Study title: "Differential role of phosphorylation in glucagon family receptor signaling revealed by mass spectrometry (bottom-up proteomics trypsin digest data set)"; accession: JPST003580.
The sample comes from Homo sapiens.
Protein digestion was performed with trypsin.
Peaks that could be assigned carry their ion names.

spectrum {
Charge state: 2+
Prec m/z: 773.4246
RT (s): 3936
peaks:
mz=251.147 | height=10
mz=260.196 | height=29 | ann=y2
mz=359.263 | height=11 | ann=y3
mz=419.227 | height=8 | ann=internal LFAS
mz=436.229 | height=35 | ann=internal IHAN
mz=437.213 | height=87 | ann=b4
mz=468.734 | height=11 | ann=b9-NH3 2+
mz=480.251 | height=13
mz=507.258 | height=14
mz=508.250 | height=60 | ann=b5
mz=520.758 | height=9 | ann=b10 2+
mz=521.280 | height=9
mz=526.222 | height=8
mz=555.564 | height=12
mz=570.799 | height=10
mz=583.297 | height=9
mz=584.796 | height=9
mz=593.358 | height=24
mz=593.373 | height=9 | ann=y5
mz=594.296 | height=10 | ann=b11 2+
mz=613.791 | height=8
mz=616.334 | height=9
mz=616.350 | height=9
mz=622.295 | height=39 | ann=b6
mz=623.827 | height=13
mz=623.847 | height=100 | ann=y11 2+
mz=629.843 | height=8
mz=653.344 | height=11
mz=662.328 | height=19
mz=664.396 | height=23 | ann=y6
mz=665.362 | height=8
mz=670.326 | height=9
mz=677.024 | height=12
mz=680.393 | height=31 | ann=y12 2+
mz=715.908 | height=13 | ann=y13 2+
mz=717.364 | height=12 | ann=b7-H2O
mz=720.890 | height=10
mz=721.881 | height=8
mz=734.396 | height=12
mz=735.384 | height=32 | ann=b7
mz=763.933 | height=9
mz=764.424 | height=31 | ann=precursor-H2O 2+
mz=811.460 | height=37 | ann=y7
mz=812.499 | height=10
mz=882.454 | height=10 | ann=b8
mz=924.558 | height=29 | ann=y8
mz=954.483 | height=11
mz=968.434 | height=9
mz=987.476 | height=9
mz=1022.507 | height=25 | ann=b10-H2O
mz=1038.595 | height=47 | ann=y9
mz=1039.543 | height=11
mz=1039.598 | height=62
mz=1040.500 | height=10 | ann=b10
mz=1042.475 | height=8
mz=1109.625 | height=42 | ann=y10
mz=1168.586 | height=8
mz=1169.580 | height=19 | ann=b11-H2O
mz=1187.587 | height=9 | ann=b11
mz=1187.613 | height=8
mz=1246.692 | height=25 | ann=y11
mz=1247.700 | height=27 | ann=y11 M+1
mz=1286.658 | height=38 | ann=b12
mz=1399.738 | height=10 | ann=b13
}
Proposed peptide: N[Deamidated]AIHANLFASFVLK (confidence 99%)
Mods: deamidation on N1 | Backbone bonds with an ion: 13 of 13 | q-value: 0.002 | Species: Homo sapiens | Precursor neutral mass: 1544.835 Da